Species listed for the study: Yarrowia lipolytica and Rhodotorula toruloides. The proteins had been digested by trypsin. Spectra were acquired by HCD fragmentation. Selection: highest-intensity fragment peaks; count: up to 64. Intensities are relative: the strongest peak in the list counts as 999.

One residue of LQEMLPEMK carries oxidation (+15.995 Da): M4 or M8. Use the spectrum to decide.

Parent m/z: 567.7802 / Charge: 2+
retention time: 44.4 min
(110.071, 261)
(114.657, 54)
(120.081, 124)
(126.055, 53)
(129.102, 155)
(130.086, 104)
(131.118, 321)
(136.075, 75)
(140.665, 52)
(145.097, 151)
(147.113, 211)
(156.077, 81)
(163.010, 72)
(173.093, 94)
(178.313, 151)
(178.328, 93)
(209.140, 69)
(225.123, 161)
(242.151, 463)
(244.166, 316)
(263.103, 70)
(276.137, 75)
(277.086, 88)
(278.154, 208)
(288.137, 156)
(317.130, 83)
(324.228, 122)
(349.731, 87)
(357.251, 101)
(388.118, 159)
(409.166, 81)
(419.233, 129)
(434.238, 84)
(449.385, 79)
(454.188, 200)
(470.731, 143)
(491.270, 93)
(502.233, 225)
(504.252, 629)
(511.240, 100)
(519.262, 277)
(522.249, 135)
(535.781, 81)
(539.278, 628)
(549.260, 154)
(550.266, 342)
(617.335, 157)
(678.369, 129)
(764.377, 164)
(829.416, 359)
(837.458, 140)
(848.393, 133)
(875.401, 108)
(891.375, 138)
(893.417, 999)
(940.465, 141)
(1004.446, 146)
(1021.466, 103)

site: M4 | peptide: LQEM(ox)LPEMK. Modification at M4 explains y2 at 278.154, y4 at 504.252 and y5 at 617.335; modification at M8 does not.

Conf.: high, 99%
Assigned peaks: 893.417 is y7, 504.252 is y4, 242.151 is b2, 829.416 is y7-CH4SO, 502.233 is y8-H2O(2+), 147.113 is y1, 278.154 is y2, 764.377 is y6, 225.123 is b2-NH3, 617.335 is y5, 129.102 is y1-H2O, 1004.446 is y8-NH3, 875.401 is y7-H2O, 130.086 is y1-NH3, 1021.466 is y8, 511.240 is y8(2+), 535.781 is precursor-CH4SO(2+)